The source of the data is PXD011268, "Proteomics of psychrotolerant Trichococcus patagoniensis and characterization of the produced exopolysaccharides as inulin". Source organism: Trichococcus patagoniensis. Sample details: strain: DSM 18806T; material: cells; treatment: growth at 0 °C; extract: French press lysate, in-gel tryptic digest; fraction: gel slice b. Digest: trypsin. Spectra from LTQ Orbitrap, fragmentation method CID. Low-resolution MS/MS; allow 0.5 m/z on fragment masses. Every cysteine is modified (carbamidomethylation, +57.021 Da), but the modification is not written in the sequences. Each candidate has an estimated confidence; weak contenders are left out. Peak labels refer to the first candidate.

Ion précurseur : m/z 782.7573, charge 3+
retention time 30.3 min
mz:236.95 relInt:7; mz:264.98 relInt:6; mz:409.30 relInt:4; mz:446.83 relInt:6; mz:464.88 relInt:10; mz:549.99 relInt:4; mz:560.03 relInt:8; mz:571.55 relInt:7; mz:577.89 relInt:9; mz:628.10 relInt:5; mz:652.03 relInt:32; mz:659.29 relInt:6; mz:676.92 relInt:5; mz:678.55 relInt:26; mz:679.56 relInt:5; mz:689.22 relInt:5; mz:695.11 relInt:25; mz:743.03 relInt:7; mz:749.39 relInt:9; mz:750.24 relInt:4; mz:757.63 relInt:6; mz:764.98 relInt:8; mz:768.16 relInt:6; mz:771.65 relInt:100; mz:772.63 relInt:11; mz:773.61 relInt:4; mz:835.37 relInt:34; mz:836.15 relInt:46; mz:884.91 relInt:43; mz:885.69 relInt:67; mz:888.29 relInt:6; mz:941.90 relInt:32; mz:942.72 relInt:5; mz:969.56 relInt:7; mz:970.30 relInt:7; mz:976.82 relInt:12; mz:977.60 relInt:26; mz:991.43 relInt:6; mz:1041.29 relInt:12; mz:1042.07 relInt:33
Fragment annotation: 236.95 -> a2, 264.98 -> b2, 464.88 -> b4, 560.03 -> b5-18, 577.89 -> b5, 652.03 -> b12(2+), 676.92 -> b6, 678.55 -> y12(2+), 771.65 -> y14(2+), 835.37 -> y15(2+), 884.91 -> y16(2+), 888.29 -> y8, 941.90 -> y17(2+), 969.56 -> b18(2+), 976.82 -> y18(2+), 991.43 -> b9, 1042.07 -> y19(2+)
Sequences that fit:
  TYEAIVKGETIPRPGVPESFR | confident, 99%
PTMs: none; Calculated monoisotopic mass: 2345.2379 Da; Backbone bonds with an ion: 10 of 20; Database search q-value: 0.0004; Protein match: DNA-directed RNA polymerase subunit beta (rpoB, A0A2T5IJE2); Species: Trichococcus patagoniensis; Precursor neutral mass: 2345.250 Da